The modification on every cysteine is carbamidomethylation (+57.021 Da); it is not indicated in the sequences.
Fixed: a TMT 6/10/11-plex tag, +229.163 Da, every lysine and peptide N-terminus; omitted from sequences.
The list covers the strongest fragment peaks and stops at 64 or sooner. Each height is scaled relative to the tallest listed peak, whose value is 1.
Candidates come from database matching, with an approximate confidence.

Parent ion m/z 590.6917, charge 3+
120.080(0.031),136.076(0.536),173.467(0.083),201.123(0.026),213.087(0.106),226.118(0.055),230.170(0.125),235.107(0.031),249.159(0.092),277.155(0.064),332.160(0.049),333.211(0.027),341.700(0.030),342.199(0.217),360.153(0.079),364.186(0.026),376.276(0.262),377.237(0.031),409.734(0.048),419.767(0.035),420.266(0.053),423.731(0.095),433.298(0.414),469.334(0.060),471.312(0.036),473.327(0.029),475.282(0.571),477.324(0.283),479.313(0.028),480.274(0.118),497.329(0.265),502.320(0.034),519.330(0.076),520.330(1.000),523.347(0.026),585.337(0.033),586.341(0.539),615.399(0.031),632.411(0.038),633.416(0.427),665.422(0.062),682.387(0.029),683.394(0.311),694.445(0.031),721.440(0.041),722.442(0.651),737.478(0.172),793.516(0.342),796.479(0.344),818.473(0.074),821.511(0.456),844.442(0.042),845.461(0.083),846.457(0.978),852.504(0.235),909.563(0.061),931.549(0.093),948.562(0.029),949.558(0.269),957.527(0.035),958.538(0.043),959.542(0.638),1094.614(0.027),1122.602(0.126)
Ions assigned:
376.276 → y1
477.324 → y2
737.478 → y4
852.504 → y5
949.558 → y6
475.282 → y6(2+)
497.329 → b3
665.422 → b5
722.442 → b6
821.511 → b7
931.549 → y6-H2O
469.334 → a3
694.445 → a6
793.516 → a7
226.118 → internal PAG
360.153 → internal PN[+0.9840]F
120.080 → imm F
230.170 → intact tag
Suggested sequence: GPIPAGVPN[+0.9840]FLTK
Est. probability: 99%
Modifications: deamidation on N9
Chemical formula: C78[13C]8H138N16[15N]2O21
Monoisotopic mass: 1769.0493 Da
Intensity explained: 36%
Bond coverage: 8 of 12
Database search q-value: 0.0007
Protein match: FAS1 domain-containing protein (CHLRE_09g393450v5, A0A2K3DDB9)
Residues: 1474-1486
Species: Chlamydomonas reinhardtii
Observed mass: 1769.053 Da

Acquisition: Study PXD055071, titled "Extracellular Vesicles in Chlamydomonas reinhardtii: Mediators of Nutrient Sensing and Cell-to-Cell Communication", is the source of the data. In terms of species, the sample is from Chlamydomonas reinhardtii. Experimental condition: material: extracellular vesicles from culture medium. Protease for the digest: trypsin. Tandem mass spectra were obtained on Orbitrap Fusion by means of HCD fragmentation.